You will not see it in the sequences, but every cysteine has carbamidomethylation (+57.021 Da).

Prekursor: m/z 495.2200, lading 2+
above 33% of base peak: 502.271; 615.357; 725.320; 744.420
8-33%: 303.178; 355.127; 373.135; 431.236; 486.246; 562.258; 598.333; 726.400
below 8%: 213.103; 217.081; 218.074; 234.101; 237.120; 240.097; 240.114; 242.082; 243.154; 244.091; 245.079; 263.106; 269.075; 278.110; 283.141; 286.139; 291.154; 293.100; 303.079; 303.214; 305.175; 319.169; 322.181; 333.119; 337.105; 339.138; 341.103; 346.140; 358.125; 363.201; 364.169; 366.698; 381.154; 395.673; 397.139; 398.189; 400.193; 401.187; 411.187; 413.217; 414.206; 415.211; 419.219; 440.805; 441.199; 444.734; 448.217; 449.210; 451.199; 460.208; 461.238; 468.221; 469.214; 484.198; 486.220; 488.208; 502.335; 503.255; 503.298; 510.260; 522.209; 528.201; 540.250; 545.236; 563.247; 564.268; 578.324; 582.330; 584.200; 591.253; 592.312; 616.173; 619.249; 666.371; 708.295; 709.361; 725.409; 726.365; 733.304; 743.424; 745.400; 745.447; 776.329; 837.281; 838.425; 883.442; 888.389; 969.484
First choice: TYYNESGR [almost certain]
Precursor mass error: +0.4 ppm; Matched intensity: 16%; From protein: Peptidyl-tRNA hydrolase (pth, B8GZU8); Taxon: Caulobacter vibrioides; Measured neutral mass: 988.425 Da
Labelled peaks: y3 +SGR (319.169), y4 +E (448.217), y5 +N (562.258), y6 +Y (725.320), y7 +Y (888.389), y5-NH3 (545.236), y6-NH3 (708.295), a2 (237.120), a3 (400.193), parent-H2O^2 (486.220)
Likely co-fragmented peptide: DEQLAQQR (2+), giving b2 (245.079), y2 (303.178), b3 (373.135), y3 (431.236), y4 (502.271), y5 (615.357)

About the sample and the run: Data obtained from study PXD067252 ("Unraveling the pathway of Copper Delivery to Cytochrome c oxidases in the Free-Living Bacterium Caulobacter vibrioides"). Species sampled: Caulobacter vibrioides NA1000. The sample: strain: NA1000; material: whole cells. Proteins were subjected to digestion with trypsin. Recorded on timsTOF Pro.